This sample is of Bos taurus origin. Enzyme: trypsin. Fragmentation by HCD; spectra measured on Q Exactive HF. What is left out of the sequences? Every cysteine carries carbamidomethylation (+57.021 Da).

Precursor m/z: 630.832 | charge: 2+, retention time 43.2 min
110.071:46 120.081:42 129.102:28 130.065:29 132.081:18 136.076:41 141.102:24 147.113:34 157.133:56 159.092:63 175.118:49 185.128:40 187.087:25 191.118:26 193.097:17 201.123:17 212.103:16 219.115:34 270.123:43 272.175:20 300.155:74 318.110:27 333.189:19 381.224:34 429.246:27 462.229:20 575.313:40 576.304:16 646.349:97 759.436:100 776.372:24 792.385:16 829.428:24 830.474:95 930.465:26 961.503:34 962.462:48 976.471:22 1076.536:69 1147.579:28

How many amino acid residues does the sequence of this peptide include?
It contains 12 residues.

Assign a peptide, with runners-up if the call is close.
LADMALALESAR
Estimated probability: 99%
Next best: none found

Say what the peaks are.
157.133 is a2 | 175.118 is y1 | 185.128 is b2 | 300.155 is b3 | 318.110 is internal ADM | 333.189 is y3 | 462.229 is y4 | 575.313 is y5 | 646.349 is y6 | 759.436 is y7 | 830.474 is y8 | 961.503 is y9 | 1076.536 is y10 | 1147.579 is y11

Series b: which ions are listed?
b2 and b3.

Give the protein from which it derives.
Short-chain specific acyl-CoA dehydrogenase, mitochondrial (ACADS, Q3ZBF6), residues 314 to 325.